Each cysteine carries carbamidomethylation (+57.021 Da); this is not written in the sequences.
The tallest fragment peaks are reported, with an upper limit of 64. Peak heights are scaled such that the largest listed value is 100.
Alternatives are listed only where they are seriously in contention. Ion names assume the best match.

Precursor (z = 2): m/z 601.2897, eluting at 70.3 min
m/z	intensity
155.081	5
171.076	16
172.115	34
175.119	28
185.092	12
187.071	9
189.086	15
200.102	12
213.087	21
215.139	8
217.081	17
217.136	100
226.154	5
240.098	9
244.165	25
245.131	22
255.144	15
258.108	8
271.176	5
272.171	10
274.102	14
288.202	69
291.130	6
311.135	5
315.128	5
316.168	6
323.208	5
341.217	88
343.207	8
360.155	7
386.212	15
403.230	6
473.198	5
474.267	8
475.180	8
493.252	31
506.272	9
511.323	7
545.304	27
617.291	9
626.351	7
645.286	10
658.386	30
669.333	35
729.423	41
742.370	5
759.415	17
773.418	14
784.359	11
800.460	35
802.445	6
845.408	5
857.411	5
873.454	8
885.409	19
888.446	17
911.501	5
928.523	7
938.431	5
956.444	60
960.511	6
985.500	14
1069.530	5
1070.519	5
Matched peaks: 244.165: y2 +PK, 341.217: y3 +P, 511.323: y5 +GL, 626.351: y6 +D, 773.418: y7 +F, 888.446: y8 +D, 985.500: y9 +P, 493.252: y9++, 217.081: b2 +TD, 226.154: y2-H2O, 323.208: y3-H2O, 189.086: a2, 360.155: int. PDF, 475.180: int. DPDF, 645.286: int. PDFDGL
Top candidate: TDPDFDGLPPK - very strong
Modified residues: none | Theoretical neutral mass: 1200.5663 Da | Matched intensity: 25% | Cleavages seen: 7 of 10 | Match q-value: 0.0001 | Protein match: Oxidoreductase, FAD-binding protein (SPOA0208, Q5LL21) | Protein's organism: Ruegeria pomeroyi
Another precursor seems to contribute: MIATDYYAPR, 2+, precursor 600.79. Ions: 175.119: y1, 245.131: b2, 272.171: y2, 316.168: b3, 343.207: y3, 506.272: y4, 669.333: y5, 784.359: y6, 885.409: y7, 956.444: y8, 1069.530: y9

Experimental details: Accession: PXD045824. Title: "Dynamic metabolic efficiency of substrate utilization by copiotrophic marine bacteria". The study's record names Alteromonas macleodii and Ruegeria pomeroyi DSS-3. Sample details: strain: DSS-3; material: cells; medium: acetate. The proteins had been digested by trypsin. Run on Orbitrap Fusion.